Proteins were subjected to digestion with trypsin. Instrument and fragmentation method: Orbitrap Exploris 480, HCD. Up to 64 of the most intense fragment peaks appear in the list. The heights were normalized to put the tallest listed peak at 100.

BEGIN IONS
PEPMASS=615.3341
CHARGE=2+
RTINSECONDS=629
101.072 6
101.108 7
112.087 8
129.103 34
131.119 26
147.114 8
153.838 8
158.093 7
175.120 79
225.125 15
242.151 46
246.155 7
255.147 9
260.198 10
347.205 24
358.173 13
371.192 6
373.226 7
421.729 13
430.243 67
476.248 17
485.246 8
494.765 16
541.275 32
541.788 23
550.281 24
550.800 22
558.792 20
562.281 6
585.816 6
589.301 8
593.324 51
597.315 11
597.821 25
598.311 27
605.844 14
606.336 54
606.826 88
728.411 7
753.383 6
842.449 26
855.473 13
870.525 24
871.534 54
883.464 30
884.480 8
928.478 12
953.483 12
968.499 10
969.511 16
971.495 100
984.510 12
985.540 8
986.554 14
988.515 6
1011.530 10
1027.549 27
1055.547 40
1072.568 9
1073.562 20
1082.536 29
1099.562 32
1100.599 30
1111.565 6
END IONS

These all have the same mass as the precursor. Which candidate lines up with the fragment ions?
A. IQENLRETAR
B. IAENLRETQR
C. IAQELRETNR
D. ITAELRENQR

A, which is IQENLRETAR. The b and y ions that match come to 15 for A, 3 for B, 3 for C and 3 for D.

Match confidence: secure
Labelled peaks:
175.12 → y1+ +R
246.16 → y2+ +A
347.21 → y3+ +T
476.25 → y4+ +E
373.23 → y6++ +LR
430.24 → y7++ +N
988.52 → y8+ +E
494.77 → y8++
558.79 → y9++ +Q
242.15 → b2+ +IQ
371.19 → b3+ +E
598.31 → b5+ +NL
883.46 → b7+ +RE
984.51 → b8+ +T
1055.55 → b9+ +A
158.09 → y1-NH3+
728.41 → y6-NH3+
842.45 → y7-NH3+
421.73 → y7-NH3++
971.50 → y8-NH3+
1099.56 → y9-NH3+
550.28 → y9-NH3++
225.13 → b2-NH3+
855.47 → a7+
1027.55 → a9+
606.34 → prec-H2O++
606.83 → prec-NH3++
101.07 → Imm-Q
112.09 → Imm-R-NH3